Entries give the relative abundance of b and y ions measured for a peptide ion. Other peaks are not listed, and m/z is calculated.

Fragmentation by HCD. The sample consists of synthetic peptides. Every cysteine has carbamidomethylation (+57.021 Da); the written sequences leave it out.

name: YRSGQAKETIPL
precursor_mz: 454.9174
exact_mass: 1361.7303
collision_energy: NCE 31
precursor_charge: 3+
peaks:
132.102  20 "y1"
229.155  100 "y2"
320.172  7 "b2"
396.212  4 "b7^2"
460.733  15 "b8^2"
511.257  18 "b9^2"
567.799  5 "b10^2"
592.284  12 "b5"
663.321  27 "b6"
791.416  18 "b7"
920.458  10 "b8"

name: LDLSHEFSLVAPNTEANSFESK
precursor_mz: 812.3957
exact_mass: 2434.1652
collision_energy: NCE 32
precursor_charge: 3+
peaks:
147.113  8 "y1"
234.145  52 "y2"
363.187  11 "y3"
456.209  6 "y8^2"
465.222  6 "b8^2"
510.256  14 "y4"
566.293  16 "b5"
597.288  24 "y5"
612.281  90 "y11^2"
647.799  22 "y12^2"
695.336  51 "b6"
711.331  27 "y6"
782.368  62 "y7"
842.404  37 "b7"
911.411  89 "y8"
929.436  77 "b8"
1012.458  64 "y9"
1042.520  69 "b9"
1126.501  39 "y10"
1141.589  51 "b10"
1212.626  45 "b11"
1223.554  100 "y11"
1294.591  22 "y12"

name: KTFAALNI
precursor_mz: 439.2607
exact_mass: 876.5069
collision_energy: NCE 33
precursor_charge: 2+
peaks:
132.102  38 "y1"
230.150  6 "b2"
246.145  21 "y2"
260.150  1 "b5^2"
377.218  5 "b3"
448.255  18 "b4"
519.293  100 "b5"
632.377  31 "b6"
746.420  12 "b7"

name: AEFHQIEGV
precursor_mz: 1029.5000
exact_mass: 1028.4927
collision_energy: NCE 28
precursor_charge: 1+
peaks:
485.214  40 "b4"
545.293  5 "y5"
613.273  100 "b5"
682.352  20 "y6"
726.357  71 "b6"
829.420  12 "y7"
855.400  50 "b7"
912.421  15 "b8"

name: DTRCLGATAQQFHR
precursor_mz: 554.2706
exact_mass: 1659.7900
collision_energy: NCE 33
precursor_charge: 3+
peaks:
175.119  67 "y1"
267.110  5 "b4^2"
312.178  26 "y2"
352.163  13 "b6^2"
358.185  5 "y5^2"
373.183  6 "b3"
393.704  18 "y6^2"
438.206  14 "b8^2"
444.228  19 "y7^2"
459.246  63 "y3"
473.724  11 "b9^2"
533.214  9 "b4"
587.305  85 "y4"
646.298  30 "b5"
703.319  50 "b6"
715.363  100 "y5"
774.356  81 "b7"
786.401  50 "y6"
875.404  29 "b8"
887.448  22 "y7"
946.441  29 "b9"
1074.500  10 "b10"
1202.558  5 "b11"

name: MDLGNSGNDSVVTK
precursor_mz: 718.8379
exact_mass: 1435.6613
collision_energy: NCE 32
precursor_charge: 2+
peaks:
147.113  15 "y1"
247.075  100 "b2"
248.160  48 "y2"
347.229  36 "y3"
360.159  14 "b3"
417.180  6 "b4"
446.297  9 "y4"
453.730  1 "y9^2"
510.751  2 "y10^2"
531.223  5 "b5"
533.329  22 "y5"
539.262  1 "y11^2"
595.804  6 "y12^2"
618.255  3 "b6"
648.356  11 "y6"
762.399  10 "y7"
789.320  1 "b8"
819.421  45 "y8"
904.346  1 "b9"
906.453  44 "y9"
991.379  1 "b10"
1020.496  22 "y10"
1077.517  57 "y11"
1090.447  1 "b11"
1190.601  11 "y12"
1305.628  6 "y13"

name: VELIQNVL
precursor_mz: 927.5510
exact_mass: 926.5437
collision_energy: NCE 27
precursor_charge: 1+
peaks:
229.118  50 "b2"
231.170  4 "y2"
342.202  100 "b3"
345.213  4 "y3"
473.272  34 "y4"
583.345  24 "b5"
586.356  6 "y5"
697.388  54 "b6"
699.440  3 "y6"
796.456  81 "b7"

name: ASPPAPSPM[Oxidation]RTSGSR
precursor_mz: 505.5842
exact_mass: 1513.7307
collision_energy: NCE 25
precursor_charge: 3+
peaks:
159.076  9 "b2"
256.129  1 "b3"
353.182  1 "b4"
406.204  1 "y4"
424.219  2 "b5"
497.740  1 "y9^2"
546.267  22 "y10^2"
581.785  10 "y11^2"
630.312  100 "y12^2"
678.838  54 "y13^2"

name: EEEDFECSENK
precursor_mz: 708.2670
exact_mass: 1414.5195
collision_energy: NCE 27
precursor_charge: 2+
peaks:
147.113  14 "y1"
259.092  47 "b2"
261.156  38 "y2"
383.655  1 "y6^2"
388.135  9 "b3"
390.198  13 "y3"
457.190  9 "y7^2"
477.230  53 "y4"
503.162  13 "b4"
514.703  3 "y8^2"
579.224  7 "y9^2"
637.261  100 "y5"
643.746  2 "y10^2"
650.230  6 "b5"
766.304  93 "y6"
779.273  3 "b6"
913.372  51 "y7"
939.304  1 "b7"
1028.399  48 "y8"
1157.442  44 "y9"
1286.484  2 "y10"